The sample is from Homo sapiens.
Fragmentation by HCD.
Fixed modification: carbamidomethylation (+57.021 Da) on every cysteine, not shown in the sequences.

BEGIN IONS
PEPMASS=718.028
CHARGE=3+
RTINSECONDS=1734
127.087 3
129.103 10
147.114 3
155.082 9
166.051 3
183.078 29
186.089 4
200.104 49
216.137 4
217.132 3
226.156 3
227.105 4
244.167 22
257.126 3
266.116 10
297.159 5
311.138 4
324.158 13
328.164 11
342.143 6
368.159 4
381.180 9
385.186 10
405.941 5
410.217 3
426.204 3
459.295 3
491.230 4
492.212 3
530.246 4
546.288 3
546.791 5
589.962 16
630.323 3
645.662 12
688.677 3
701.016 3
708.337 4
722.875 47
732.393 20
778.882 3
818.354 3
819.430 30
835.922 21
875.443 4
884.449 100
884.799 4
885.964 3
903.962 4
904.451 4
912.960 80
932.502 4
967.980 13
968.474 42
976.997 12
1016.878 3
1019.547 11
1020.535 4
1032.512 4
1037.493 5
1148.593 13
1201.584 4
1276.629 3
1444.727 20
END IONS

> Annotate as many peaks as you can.
y1 (147.114), y2 (244.167), y4 (459.295), y7 (732.393), y8 (819.430), y8++ (410.217), y9 (932.502), y10 (1019.547), y11 (1148.593), y14 (1444.727), y14++ (722.875), y16++ (835.922), y17++ (884.449), y18++ (912.960), y19++ (976.997), b2 (200.104), b3 (328.164), b4 (385.186), b7 (708.337), y1-H2O (129.103), y2-H2O (226.156), y15-NH3++ (778.882), y17-H2O++ (875.443), y18-H2O++ (903.962), y18-NH3++ (904.451), y19-H2O++ (967.980), y19-NH3++ (968.474), y20-NH3++ (1032.512), b2-NH3 (183.078), b3-NH3 (311.138), b4-NH3 (368.159), GP-CO internal (127.087), GP internal (155.082), QG internal (186.089), SK internal (216.137), PE internal (227.105), QQ internal (257.126), PAQ internal (297.159), PPE internal (324.158), GPPE internal (381.180), EPAQ internal (426.204)

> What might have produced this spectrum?
AQQGPPEPAQESLSGSESKPK 99%

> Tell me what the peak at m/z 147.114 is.
The signal at m/z 147.114 is annotated y1: the last residue (K), charge 1+.

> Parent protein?
Prolyl 3-hydroxylase 1 (P3H1, Q32P28), residues 713 to 733.

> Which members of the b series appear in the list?
b2, b3, b4 and b7.

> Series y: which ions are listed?
y1, y2, y4, y7, y8, y9, y10, y11, y14, y16, y17, y18 and y19.